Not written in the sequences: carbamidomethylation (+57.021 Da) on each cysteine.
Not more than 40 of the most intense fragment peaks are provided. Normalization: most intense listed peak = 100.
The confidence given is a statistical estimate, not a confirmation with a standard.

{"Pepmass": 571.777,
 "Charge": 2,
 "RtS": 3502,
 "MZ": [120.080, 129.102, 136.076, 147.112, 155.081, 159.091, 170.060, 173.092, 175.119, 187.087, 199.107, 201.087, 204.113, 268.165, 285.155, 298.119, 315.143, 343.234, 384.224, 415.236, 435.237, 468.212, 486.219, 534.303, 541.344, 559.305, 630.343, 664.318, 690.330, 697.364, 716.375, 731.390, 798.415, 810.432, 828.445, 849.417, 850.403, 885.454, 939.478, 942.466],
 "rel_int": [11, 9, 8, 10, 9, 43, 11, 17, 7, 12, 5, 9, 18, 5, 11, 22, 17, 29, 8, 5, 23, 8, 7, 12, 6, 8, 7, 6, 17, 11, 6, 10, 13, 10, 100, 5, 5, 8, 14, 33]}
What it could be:
1) AEGSTYVPYR | 0.99
Modified residues: none; Elemental formula: C51H75N13O17; Protein match: Kinesin-1 heavy chain (KIF5B, P33176); Residues: 269-278; Species: Homo sapiens; Observed mass: 1141.539 Da; Termini: one end was not made by the enzyme; Order not shown by the fragments: A1-E2, P8-Y9
Fragment matches:
- Y immonium, 136.076
- a2, 173.092
- y1, 175.119
- b2, 201.087
- y3, 435.237
- y4, 534.303
- y5, 697.364
- y6, 798.415
- y7, 885.454
- y8, 942.466

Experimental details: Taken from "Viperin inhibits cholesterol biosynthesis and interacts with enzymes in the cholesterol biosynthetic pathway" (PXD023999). The sample derives from Homo sapiens. Sample conditions: strain: HEK293T; material: cells; genotype: 3x-FLAG empty vector; treatment: anti-FLAG pull-down; extract: anti-FLAG immunoprecipitation. The digestion used trypsin. Data were collected with HCD fragmentation on Orbitrap Fusion.